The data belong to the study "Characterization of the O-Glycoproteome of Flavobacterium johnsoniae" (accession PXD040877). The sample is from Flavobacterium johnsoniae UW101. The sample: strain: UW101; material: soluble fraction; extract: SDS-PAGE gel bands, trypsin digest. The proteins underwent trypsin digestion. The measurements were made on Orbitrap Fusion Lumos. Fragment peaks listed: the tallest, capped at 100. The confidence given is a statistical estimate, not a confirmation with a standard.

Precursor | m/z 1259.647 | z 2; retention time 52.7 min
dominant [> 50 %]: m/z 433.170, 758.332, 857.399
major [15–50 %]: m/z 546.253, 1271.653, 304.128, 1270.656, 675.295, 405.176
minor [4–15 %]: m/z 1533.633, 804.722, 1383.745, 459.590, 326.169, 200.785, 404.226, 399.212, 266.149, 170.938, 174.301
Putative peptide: [Delta:H(2)C(2)]-GGYEIETVLFLPDLVTENQINK
Estimated probability: 0.40
Observed mass: 2517.279 Da
Fragment assignments: 433.170 (b(4)), 758.332 (b(7)-H2O), 857.399 (b(8)-H2O), 546.253 (b(5)), 1271.653 (y(11)+i), 304.128 (b(3)), 1270.656 (y(11)), 675.295 (b(6)), 405.176 (a(4)), 1383.745 (y(12)), 326.169 (int(LPD))